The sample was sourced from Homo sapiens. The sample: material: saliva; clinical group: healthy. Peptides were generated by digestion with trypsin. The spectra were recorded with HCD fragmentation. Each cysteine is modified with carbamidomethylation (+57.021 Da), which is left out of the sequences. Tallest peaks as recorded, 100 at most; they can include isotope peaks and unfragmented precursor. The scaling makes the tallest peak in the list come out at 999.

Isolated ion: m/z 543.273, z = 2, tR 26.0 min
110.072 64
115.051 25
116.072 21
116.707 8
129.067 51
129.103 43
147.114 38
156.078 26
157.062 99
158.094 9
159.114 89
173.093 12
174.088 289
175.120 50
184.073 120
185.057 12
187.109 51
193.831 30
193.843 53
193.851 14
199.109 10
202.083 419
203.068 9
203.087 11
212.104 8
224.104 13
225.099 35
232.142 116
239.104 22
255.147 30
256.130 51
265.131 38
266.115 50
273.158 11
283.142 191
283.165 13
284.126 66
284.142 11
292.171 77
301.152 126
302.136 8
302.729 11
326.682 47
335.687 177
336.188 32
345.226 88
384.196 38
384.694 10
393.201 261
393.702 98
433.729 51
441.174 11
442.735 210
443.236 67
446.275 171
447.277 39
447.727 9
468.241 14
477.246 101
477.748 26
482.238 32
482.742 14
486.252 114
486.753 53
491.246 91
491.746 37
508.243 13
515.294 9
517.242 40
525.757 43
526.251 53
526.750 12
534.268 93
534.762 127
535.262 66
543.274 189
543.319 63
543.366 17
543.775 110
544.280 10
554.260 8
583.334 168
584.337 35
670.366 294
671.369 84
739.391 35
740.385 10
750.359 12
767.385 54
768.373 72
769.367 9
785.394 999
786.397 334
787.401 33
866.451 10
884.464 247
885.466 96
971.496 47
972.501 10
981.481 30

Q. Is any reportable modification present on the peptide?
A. Yes, it carries deamidation on N4.

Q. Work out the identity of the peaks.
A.
785.394 → y7
202.083 → b2
786.397 → y7+i
670.366 → y6
174.088 → a2
393.201 → y7^2
884.464 → y8
442.735 → y8^2
283.142 → b3-H2O
543.274 → precursor^2
335.687 → y6^2
446.275 → y4
583.334 → y5
534.762 → precursor-NH3^2
301.152 → b3
184.073 → b2-H2O
232.142 → y2
486.252 → y9^2
543.775 → precursor^2+i
477.246 → y9-H2O^2
393.702 → y7^2+i
885.466 → y8+i
534.268 → precursor-H2O^2
159.114 → internal SV-CO
345.226 → y3
671.369 → y6+i
292.171 → y5^2
768.373 → y7-NH3
443.236 → y8^2+i
535.262 → precursor-NH3^2+i
284.126 → b3-NH3
110.072 → immonium H
767.385 → y7-H2O
486.753 → y9^2+i
433.729 → y8-H2O^2
187.109 → internal SV
175.120 → y1
326.682 → y6-H2O^2
971.496 → y9
447.277 → y4+i
384.196 → y7-H2O^2
584.337 → y5+i
225.099 → internal SH
787.401 → y7+2i
336.188 → y6^2+i
477.748 → y9-H2O^2+i
283.165 → y5-H2O^2
185.057 → b2-NH3
284.142 → b3-H2O+i
203.087 → b2+i
441.174 → internal N[+0.9840]SHT
273.158 → a3
866.451 → y8-H2O
384.694 → y7-H2O^2+i
544.280 → precursor^2+2i
972.501 → y9+i
158.094 → y1-NH3
203.068 → internal N[+0.9840]S
302.136 → internal SVN[+0.9840]

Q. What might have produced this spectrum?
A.
1. NSVN[+0.9840]SHTIGR [0.99]

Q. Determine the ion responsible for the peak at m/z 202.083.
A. m/z 202.083: b2, the first 2 residues (NS), charge 1+.

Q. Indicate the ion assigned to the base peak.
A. m/z 785.394 is labelled y7, which refers to the last 7 residues (NSHTIGR), charge 1+.